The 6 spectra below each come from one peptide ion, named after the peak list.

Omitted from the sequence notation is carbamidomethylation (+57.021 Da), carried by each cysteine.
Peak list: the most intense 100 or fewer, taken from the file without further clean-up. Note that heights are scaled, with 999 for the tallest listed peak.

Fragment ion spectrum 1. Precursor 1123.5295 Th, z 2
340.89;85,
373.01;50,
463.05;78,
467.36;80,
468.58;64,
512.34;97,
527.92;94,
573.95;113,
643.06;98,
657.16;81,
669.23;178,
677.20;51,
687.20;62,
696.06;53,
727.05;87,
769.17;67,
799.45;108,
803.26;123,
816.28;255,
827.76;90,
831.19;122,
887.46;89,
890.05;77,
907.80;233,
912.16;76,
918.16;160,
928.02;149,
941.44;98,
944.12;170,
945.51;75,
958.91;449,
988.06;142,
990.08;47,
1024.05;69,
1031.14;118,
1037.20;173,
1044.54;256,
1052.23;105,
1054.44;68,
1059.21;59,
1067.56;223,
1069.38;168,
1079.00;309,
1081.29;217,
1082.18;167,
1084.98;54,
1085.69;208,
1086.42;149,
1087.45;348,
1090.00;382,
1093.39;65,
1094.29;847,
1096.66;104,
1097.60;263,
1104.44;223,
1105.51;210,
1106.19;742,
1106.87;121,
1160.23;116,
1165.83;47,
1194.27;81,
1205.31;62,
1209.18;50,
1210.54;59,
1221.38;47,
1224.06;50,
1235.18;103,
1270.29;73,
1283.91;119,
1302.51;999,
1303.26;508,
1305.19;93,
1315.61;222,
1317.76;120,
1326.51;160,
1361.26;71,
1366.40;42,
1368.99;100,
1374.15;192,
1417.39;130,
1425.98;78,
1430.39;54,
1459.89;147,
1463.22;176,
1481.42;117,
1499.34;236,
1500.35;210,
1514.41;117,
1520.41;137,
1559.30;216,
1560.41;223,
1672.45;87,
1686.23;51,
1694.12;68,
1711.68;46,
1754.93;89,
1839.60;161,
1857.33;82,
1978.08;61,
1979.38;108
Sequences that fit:
1. TTEELIEQPSENQPM[Oxidation]IQDK (90%)
Intensity explained: 21%
Source protein: Uncharacterized protein (KP509_34G055000, A0A8T2QK62)
Residues the ladder does not order: T1-L5, S10-Q13, P14-K19
Assignments:
373.01,y3-NH3
573.95,b5
669.23,b6-H2O
687.20,b6
816.28,b7
944.12,b8
1205.31,y10
1302.51,y11
1430.39,y12
1481.42,b13-H2O
1499.34,b13
1500.35,b13 13C
1559.30,y13
1560.41,y13 13C
1672.45,y14
1839.60,b16-NH3

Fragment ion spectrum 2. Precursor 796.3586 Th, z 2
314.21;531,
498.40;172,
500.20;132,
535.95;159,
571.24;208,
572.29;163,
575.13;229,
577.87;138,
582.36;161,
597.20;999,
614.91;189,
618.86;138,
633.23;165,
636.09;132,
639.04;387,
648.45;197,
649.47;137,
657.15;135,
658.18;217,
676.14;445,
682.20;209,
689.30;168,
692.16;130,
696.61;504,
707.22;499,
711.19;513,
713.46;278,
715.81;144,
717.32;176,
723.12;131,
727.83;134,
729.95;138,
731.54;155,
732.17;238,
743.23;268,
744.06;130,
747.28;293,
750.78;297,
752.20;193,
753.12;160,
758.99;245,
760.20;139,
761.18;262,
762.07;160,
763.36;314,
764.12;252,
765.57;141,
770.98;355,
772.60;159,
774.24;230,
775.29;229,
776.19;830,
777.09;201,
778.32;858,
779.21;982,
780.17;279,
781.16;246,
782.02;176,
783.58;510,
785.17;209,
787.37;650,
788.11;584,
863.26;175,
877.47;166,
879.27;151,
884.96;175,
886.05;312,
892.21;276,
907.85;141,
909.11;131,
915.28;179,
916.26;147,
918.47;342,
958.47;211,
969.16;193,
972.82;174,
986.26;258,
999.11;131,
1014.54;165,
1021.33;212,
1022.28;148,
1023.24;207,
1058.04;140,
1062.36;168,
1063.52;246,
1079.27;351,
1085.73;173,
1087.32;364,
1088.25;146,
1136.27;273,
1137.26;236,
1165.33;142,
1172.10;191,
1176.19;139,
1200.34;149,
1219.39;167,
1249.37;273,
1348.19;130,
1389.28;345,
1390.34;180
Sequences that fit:
1. GLGDLDEEDEFGAPK (90%)
Intensity explained: 11%
Source protein: Clathrin light chain (KP509_20G037000, A0A8T2SHJ8)
Residues the ladder does not order: G1-L2, G3-D4, L5-D6, E10-K15
Assignments:
571.24,b6
648.45,y6
711.19,y13++
763.36,y7
787.37,precursor-H2O++
892.21,y8
1021.33,y9
1022.28,y9 13C
1249.37,y11

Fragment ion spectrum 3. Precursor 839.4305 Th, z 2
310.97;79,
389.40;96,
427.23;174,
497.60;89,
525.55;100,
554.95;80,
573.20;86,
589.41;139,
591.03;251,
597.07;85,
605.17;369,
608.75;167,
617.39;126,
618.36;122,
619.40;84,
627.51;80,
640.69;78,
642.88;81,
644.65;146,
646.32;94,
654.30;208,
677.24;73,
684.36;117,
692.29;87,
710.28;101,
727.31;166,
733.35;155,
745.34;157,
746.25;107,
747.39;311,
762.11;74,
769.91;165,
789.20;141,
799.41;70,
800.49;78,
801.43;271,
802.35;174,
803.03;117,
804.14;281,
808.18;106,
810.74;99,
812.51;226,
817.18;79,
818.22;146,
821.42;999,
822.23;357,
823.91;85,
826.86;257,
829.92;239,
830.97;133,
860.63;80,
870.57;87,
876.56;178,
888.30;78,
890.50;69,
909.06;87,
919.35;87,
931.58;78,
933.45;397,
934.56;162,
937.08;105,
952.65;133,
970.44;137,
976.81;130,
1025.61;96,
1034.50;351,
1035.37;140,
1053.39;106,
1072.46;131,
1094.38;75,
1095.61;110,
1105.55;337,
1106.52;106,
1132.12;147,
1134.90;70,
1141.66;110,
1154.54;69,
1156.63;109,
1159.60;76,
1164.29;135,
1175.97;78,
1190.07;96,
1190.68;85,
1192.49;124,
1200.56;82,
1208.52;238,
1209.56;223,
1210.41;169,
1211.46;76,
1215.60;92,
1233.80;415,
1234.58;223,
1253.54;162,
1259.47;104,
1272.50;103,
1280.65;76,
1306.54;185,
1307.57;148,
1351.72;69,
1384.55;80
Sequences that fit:
1. ETTIQATGEASSIIEK (99%)
Intensity explained: 25%
Source protein: HMA domain-containing protein (KP509_01G033000, A0A8T2VJQ9)
Residues the ladder does not order: E1-I4, A10-S11, S12-K16
Assignments:
427.23,b4-H2O
573.20,b5
589.41,y5
617.39,y12++
727.31,b7-H2O
745.34,b7
747.39,y7
876.56,y8
931.58,b9
933.45,y9
934.56,y9 13C
1034.50,y10
1035.37,y10 13C
1072.46,b11-NH3
1105.55,y11
1106.52,y11 13C
1159.60,b12-NH3
1215.60,y12-H2O
1233.80,y12
1384.55,b14-H2O

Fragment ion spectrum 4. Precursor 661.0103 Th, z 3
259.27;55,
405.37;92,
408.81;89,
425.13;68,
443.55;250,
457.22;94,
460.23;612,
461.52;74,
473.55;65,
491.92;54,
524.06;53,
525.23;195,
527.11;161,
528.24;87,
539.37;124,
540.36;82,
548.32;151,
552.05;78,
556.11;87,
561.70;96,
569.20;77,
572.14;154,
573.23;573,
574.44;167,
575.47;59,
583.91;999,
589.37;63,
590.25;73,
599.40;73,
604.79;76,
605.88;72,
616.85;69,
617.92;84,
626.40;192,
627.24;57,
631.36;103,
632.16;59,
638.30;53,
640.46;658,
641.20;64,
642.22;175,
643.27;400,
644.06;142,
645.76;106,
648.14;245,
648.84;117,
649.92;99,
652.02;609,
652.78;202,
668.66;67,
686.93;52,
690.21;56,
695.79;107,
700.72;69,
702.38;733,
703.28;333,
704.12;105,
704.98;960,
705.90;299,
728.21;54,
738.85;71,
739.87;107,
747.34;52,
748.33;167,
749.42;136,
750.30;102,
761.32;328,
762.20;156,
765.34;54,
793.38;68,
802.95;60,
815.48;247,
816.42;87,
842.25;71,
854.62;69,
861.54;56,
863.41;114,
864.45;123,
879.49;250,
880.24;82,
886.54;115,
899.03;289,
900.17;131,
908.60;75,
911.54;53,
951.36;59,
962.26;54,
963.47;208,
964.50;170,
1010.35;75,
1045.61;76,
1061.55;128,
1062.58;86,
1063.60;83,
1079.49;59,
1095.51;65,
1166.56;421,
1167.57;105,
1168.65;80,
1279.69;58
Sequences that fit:
1. ALLDISHDTEAIEIPSEK (99%)
Intensity explained: 44%
Source protein: Uncharacterized protein (KP509_34G055000, A0A8T2QK62)
Residues the ladder does not order: A1-L2, L3-S6, H7-E10, P15-K18
Assignments:
457.22,y12+++
460.23,y4
539.37,b10-H2O++
548.32,b10++
573.23,y5
583.91,b11++
631.36,b12-H2O++ or y17-H2O+++
640.46,b12++
702.38,y6
703.28,y6 13C
704.98,b13++
761.32,b14++
815.48,y7
816.42,y7 13C
886.54,y8
899.03,y16++
1095.51,b10
1166.56,b11
1167.57,b11 13C
1279.69,b12

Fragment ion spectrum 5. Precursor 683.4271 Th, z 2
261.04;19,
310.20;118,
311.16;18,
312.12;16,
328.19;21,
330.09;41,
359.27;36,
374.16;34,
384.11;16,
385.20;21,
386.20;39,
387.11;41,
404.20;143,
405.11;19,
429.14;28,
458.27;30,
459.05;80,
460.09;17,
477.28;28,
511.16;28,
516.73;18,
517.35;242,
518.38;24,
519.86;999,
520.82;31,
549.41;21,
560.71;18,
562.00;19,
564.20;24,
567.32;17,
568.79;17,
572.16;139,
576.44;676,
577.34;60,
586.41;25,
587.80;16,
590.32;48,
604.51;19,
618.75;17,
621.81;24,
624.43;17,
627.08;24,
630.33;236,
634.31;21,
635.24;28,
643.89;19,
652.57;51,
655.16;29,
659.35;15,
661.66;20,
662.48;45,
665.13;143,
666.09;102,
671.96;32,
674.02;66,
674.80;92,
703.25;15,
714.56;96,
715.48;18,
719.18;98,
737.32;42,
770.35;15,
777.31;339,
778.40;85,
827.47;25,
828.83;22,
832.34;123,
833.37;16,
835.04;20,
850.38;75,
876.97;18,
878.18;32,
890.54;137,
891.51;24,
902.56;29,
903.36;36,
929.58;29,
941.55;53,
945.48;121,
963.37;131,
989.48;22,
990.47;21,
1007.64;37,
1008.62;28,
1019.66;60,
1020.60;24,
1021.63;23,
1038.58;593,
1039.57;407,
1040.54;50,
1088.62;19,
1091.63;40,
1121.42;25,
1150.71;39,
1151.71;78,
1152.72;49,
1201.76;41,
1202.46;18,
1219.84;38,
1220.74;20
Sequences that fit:
1. ITLPNIQQVLVK (99%)
Intensity explained: 49%
Source protein: glutamate synthase (ferredoxin) (KP509_38G027700, A0A8T2Q2J3)
Residues the ladder does not order: I1-T2, L10-V11
Assignments:
310.20,b3-H2O
328.19,b3
359.27,y3
458.27,y4
519.86,y9++
576.44,y10++
586.41,y5
634.31,b6-H2O
652.57,b6
714.56,y6
715.48,y6 13C
827.47,y7
890.54,b8-H2O
941.55,y8
989.48,b9-H2O
1007.64,b9
1008.62,b9 13C
1038.58,y9
1039.57,y9 13C
1151.71,y10
1152.72,y10 13C
1201.76,b11-H2O
1219.84,b11
1220.74,b11 13C

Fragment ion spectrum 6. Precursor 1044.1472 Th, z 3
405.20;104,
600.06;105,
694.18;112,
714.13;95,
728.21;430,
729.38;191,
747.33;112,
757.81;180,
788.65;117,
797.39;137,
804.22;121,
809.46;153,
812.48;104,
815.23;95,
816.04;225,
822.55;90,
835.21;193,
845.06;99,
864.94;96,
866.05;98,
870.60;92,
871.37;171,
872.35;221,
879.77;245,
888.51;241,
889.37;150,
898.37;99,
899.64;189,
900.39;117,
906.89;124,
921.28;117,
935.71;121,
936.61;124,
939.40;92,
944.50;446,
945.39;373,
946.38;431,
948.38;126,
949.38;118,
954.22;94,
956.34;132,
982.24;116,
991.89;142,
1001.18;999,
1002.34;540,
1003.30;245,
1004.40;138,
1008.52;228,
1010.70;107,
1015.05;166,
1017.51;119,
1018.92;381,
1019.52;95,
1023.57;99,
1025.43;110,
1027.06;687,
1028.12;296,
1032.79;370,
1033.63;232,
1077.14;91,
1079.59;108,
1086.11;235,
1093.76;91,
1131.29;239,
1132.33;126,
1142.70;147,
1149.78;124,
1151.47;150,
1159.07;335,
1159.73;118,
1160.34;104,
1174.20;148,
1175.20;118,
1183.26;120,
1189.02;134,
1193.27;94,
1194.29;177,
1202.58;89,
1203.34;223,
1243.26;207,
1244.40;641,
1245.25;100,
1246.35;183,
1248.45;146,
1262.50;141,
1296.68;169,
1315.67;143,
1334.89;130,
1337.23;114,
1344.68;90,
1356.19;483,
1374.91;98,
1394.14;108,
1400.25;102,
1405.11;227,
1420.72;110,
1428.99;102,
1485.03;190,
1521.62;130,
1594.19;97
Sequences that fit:
1. EGGLENDHM[Oxidation]IQDQQYILEGESPGADLQK (90%)
Intensity explained: 13%
Source protein: Uncharacterized protein (KP509_34G055000, A0A8T2QK62)
Residues the ladder does not order: E1-N6, D7-Q11, Q13-I16, L17-G19, P22-K28
Assignments:
600.06,b6
728.21,y7
729.38,y7 13C
815.23,y8
888.51,y16++
944.50,b16++ or y9
946.38,y17++
982.24,b9-NH3 or y26+++
1093.76,b19++
1243.26,y12

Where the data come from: Species of origin: Ceratopteris richardii. For digestion, trypsin was used. Acquisition instrument: Orbitrap Fusion. Expect fragment mass errors of up to 0.5 m/z.